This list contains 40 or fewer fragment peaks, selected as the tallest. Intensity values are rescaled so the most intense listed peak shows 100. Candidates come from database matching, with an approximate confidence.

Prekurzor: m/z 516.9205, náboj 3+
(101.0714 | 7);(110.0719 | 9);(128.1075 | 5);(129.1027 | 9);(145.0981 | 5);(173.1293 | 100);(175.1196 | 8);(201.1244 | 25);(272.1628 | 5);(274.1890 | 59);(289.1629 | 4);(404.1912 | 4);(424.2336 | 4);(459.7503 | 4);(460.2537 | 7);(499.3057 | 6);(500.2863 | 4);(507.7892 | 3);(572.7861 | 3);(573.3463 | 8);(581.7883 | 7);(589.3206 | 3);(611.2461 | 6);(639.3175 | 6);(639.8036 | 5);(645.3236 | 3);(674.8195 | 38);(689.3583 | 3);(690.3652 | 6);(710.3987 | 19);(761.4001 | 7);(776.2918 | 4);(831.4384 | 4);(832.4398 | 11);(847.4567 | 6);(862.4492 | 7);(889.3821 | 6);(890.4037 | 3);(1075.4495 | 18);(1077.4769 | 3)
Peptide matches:
#1 TVADEDAHHLADVR [high]
Modifications: none
Chemical formula: C64H101N21O24
Calculated monoisotopic mass: 1547.7328 Da
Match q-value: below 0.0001
Protein: glycerol-3-phosphate dehydrogenase (DEACI_1301, A0A8S0W2E3)
Taxon: Acididesulfobacillus acetoxydans
Order not shown by the fragments: T1-V2, E5-D6, A11-D12
Fragment annotation: {"110.0719": "imm. H", "173.1293": "a2", "175.1196": "y1", "201.1244": "b2", "272.1628": "b3", "274.1890": "y2", "424.2336": "y7++", "459.7503": "y8++", "460.2537": "y4", "572.7861": "y10-H2O++", "573.3463": "y5", "581.7883": "y10++", "674.8195": "y12++", "710.3987": "y6", "847.4567": "y7"}

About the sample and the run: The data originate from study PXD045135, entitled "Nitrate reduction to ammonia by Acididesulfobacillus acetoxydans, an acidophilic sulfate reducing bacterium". The sample material stems from Acididesulfobacillus acetoxydans. Conditions of this sample: strain: DSM 29876; material: cells; medium: anoxic basal medium with glycerol and yeast extract; time: mid-exponential phase; treatment: nitrate as electron acceptor (20 mM nitrate). The protein sample was treated with trypsin for digestion. MS2 spectra: HCD, acquired on Orbitrap Exploris 480.